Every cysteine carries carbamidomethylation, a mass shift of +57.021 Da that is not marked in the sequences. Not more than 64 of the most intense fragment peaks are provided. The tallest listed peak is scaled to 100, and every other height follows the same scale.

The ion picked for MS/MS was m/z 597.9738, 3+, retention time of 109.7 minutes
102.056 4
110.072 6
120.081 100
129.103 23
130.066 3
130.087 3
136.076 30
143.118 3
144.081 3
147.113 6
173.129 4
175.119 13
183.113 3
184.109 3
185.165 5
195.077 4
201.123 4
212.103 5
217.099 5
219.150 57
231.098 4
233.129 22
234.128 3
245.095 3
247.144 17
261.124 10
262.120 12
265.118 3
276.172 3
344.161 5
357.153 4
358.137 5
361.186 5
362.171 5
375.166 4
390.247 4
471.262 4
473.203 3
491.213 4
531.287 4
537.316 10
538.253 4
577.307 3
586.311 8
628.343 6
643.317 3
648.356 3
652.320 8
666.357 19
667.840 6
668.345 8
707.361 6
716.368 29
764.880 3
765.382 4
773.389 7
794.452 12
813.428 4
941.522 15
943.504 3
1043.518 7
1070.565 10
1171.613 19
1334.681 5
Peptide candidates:
1) VFNPYTEFKEFSRK [very strong, 99%]
Modified residues: none
Precursor error: +0.2 ppm
Explained intensity: 82%
Backbone bonds with an ion: 11 of 13
Protein match: EF-hand domain-containing protein D2 (EFHD2, Q96C19)
Residues: 79-92
Species: Homo sapiens
Neutral mass: 1790.900 Da
Interpreted peaks:
102.056 4 Imm-E
110.072 6 unknown
120.081 100 Imm-F
129.103 23 y1-H2O
130.066 3 unknown
130.087 3 y1-NH3
136.076 30 Imm-Y
143.118 3 unknown
144.081 3 unknown
147.113 6 y1
173.129 4 unknown
175.119 13 unknown
183.113 3 unknown
184.109 3 int NP-CO
185.165 5 unknown
195.077 4 unknown
201.123 4 unknown
212.103 5 int NP
217.099 5 unknown
219.150 57 a2
231.098 4 int TE
233.129 22 int PY-CO
234.128 3 unknown
245.095 3 unknown
247.144 17 b2
261.124 10 int PY
262.120 12 int FN
265.118 3 int YT
276.172 3 int FK
344.161 5 b3-NH3
357.153 4 unknown
358.137 5 unknown
361.186 5 b3
362.171 5 int PYT
375.166 4 int NPY
390.247 4 y3
471.262 4 y7++
473.203 3 unknown
491.213 4 int PYTE
531.287 4 unknown
537.316 10 y4
538.253 4 unknown
577.307 3 y9-H2O++
586.311 8 y9++
628.343 6 unknown
643.317 3 unknown
648.356 3 unknown
652.320 8 unknown
666.357 19 y5
667.840 6 y10++
668.345 8 y10++ iso1
707.361 6 y11-H2O++
716.368 29 y11++
764.880 3 y12-NH3++
765.382 4 y12-NH3++ iso1
773.389 7 y12++
794.452 12 y6
813.428 4 unknown
941.522 15 y7
943.504 3 unknown
1043.518 7 unknown
1070.565 10 y8
1171.613 19 y9
1334.681 5 y10

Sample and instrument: In terms of species, the sample is from Homo sapiens. Conditions of this sample: material: peripheral blood mononuclear cells; treatment: inflammatory stimulation plus dexamethasone; extract: cytoplasmic proteins. Protease used: trypsin. Peptide fragmentation: HCD.